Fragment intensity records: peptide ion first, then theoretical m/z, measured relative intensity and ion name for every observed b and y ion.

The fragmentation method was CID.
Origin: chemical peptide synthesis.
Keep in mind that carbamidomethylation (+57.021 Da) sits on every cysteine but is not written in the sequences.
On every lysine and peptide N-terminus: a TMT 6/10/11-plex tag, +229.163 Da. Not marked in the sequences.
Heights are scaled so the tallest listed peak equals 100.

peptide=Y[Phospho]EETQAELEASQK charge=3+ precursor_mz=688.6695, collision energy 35
296.1868 1 y3^2
331.7054 7 y4^2
376.2757 100 y1
396.2267 2 y5^2
452.7687 4 y6^2
473.1999 8 b1
504.3343 28 y2
517.2900 6 y7^2
552.8085 5 y8^2
591.3663 38 y3
602.2424 13 b2
616.8378 9 y9^2
662.4034 46 y4
667.3617 98 y10^2
731.2850 10 b3
731.8830 8 y11^2
791.4460 16 y5
796.4043 5 y12^2
832.3327 12 b4
904.5301 10 y6
960.3913 10 b5
1031.4285 11 b6
1033.5728 6 y7
1104.6099 1 y8
1160.4711 19 b7
1273.5551 6 b8
1402.5977 2 b9
1473.6348 2 b10

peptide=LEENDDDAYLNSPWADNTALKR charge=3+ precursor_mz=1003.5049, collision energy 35
343.2543 6 b1
358.7527 1 y4^2
466.2979 57 y6^2
472.2969 17 b2
523.8114 4 y7^2
532.3768 4 y2
559.3300 6 y8^2
601.3395 10 b3
645.4609 2 y3
652.3696 5 y9^2
700.8960 13 y10^2
715.3824 10 b4
716.4980 6 y4
744.4120 26 y11^2
801.4335 20 y12^2
817.5457 3 y5
830.4093 32 b5
857.9755 24 y13^2
931.5886 32 y6
939.5072 10 y14^2
945.4363 35 b6
975.0258 100 y15^2
1032.5392 34 y16^2
1046.6156 8 y7
1060.4633 50 b7
1090.0527 32 y17^2
1117.6527 6 y8
1131.5004 34 b8
1147.5662 4 y18^2
1204.5876 10 y19^2
1269.1089 7 y20^2
1294.5636 23 b9
1303.7321 8 y9
1333.6302 11 y21^2
1400.7848 32 y10
1407.6477 17 b10
1417.6979 30 b21^2
1487.8168 11 y11
1521.6907 11 b11
1601.8597 9 y12
1608.7227 13 b12
1705.7754 2 b13
1714.9437 2 y13

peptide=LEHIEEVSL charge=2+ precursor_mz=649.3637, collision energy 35
219.1339 2 y2
318.2024 2 y3
361.7236 4 b4^2
426.2448 22 b5^2
447.2449 2 y4
472.2969 2 b2
490.7661 100 b6^2
540.3004 86 b7^2
583.8163 42 b8^2
609.3558 9 b3
722.4398 15 b4
851.4824 10 b5
980.5250 8 b6
1079.5934 4 b7

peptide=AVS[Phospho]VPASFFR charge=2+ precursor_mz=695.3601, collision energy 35
301.2073 20 b1
314.1661 1 y5^2
322.1874 4 y2
400.2757 23 b2
412.2267 2 y7^2
469.2558 94 y3
545.2601 3 y9^2
556.2878 11 y4
567.2741 8 b3
627.3250 8 y5
666.3425 6 b4
724.3777 100 y6
763.3953 2 b5
823.4461 85 y7
834.4324 8 b6
921.4644 3 b7
990.4445 10 y8
1089.5128 3 y9
1215.6012 6 b9

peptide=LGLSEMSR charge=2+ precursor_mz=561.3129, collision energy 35
175.1190 12 y1
262.1510 2 y2
343.2543 32 b1
393.1915 76 y3
400.2757 15 b2
513.3598 22 b3
522.2341 7 y4
600.3918 18 b4
609.2661 18 y5
722.3502 9 y6
729.4344 100 b5
779.3716 73 y7
860.4749 40 b6
947.5070 32 b7

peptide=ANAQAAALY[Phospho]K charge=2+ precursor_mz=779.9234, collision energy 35
301.2073 15 b1
376.2757 27 y1
415.2502 37 b2
486.2874 33 b3
614.3459 76 b4
619.3054 48 y2
629.8234 2 y9^2
685.3831 80 b5
732.3895 68 y3
756.4202 91 b6
803.4266 100 y4
827.4573 64 b7
874.4637 76 y5
940.5413 47 b8
945.5008 72 y6
1073.5593 1 y7
1144.5964 21 y8
1183.5710 16 b9
1258.6394 21 y9

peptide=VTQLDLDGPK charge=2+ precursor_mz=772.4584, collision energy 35
329.2386 5 b1
376.2757 15 y1
430.2863 3 b2
473.3285 6 y2
493.7896 6 y7^2
530.3500 100 y3
557.8189 2 y8^2
558.3448 7 b3
645.3769 5 y4
671.4290 6 b4
758.4610 17 y5
786.4559 29 b5
873.4879 7 y6
899.5400 5 b6
986.5720 5 y7
1014.5669 96 b7
1071.5884 5 b8
1114.6306 2 y8
1215.6782 9 y9

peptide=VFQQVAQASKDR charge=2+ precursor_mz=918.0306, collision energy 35
329.2386 9 b1
476.3070 9 b2
502.7880 1 y7^2
552.3221 1 y8^2
604.3656 10 b3
647.4038 2 y3
680.3807 3 y10^2
732.4242 17 b4
734.4358 12 y4
753.9149 12 y11^2
773.4613 5 b10^2
805.4730 12 y5
831.4926 100 b5
902.5297 15 b6
933.5315 6 y6
1004.5686 25 y7
1030.5883 13 b7
1101.6254 7 b8
1103.6371 14 y8
1188.6575 3 b9
1231.6956 9 y9
1359.7542 16 y10
1506.8226 24 y11
1545.9153 2 b10
1660.9423 34 b11

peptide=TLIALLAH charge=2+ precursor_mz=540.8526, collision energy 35
156.0768 62 y1
227.1139 79 y2
331.2179 5 b1
340.1979 23 y3
444.3019 10 b2
453.2820 13 y4
524.3191 15 y5
557.3860 21 b3
628.4232 56 b4
741.5072 100 b5
854.5912 72 b6
925.6284 92 b7

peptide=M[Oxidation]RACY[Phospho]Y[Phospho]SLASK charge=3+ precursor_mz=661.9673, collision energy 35
267.6761 3 y3^2
302.6756 4 b3^2
376.2757 31 y1
377.2056 9 b1
382.6909 8 b4^2
463.3078 77 y2
489.2490 2 y6^2
504.2057 10 b5^2
533.3067 11 b2
534.3448 100 y3
604.3438 9 b3
610.7638 9 y7^2
625.7205 20 b6^2
647.4290 33 y4
669.2366 17 b7^2
690.7791 3 y8^2
726.2977 35 y9^2
734.4610 15 y5
761.2971 57 b9^2
764.3745 6 b4
804.3482 13 y10^2
977.4906 4 y6
1007.4041 3 b5
1220.5203 2 y7
1451.5880 2 y9

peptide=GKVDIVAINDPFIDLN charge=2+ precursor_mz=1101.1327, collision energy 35
474.2558 3 y4
627.9129 12 b8^2
644.4496 3 b2
684.9344 7 b9^2
718.3770 15 y6
742.4479 94 b10^2
743.5180 51 b3
790.9742 7 b11^2
833.4039 2 y7
858.5449 31 b4
864.5084 25 b12^2
921.0505 31 b13^2
947.4469 2 y8
971.6290 12 b5
978.5640 100 b14^2
1035.1060 26 b15^2
1060.5310 1 y9
1070.6974 26 b6
1131.5681 1 y10
1141.7345 18 b7
1254.8186 29 b8
1343.7206 1 y12
1368.8615 12 b9
1483.8884 62 b10
1728.0096 1 b12

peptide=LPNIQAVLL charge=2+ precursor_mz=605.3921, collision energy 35
245.1860 31 y2
667.4340 6 b4
795.4926 12 b5
866.5297 31 b6
867.5298 12 y8
965.5981 100 b7